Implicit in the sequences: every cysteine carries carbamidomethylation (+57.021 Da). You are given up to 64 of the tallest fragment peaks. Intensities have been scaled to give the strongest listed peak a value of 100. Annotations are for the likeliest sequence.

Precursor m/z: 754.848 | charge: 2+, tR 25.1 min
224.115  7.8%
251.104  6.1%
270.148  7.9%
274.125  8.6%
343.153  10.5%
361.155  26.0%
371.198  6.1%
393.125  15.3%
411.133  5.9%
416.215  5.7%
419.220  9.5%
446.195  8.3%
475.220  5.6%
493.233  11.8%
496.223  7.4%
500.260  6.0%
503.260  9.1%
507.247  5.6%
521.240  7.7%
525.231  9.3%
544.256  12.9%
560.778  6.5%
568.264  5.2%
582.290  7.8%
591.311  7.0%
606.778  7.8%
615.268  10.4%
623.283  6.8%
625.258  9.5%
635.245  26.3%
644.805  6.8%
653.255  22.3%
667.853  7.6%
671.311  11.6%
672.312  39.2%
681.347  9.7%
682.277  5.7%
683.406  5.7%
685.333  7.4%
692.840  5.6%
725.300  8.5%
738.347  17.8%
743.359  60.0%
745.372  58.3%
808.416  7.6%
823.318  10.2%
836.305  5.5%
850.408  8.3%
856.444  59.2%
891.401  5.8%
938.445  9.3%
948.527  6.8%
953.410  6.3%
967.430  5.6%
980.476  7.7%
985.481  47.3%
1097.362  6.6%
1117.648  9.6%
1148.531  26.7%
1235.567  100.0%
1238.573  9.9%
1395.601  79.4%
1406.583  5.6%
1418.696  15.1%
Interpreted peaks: int(SY) 251.10; b2 274.13; b3 361.16; int(CSY-H2O) 393.13; int(CSY) 411.13; y8^2 493.23; b5-H2O 635.25; b5 653.26; y5 672.31; y6 743.36; y7 856.44; y8 985.48; y9 1148.53; y10 1235.57; y11 1395.60
Matches:
1) ICSYELAEQMHK, confident
Intensity explained: 55%; Taxon: Flavobacterium johnsoniae; Measured neutral mass: 1507.681 Da; Order not shown by the fragments: E8-K12

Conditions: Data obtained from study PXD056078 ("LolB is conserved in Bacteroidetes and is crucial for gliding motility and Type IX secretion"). Species: Flavobacterium johnsoniae. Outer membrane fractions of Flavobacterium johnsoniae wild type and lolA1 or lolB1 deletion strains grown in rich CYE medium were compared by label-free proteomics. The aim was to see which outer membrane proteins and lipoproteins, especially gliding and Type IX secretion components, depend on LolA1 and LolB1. For digestion, trypsin was used. What were the spectra measured on? timsTOF Pro.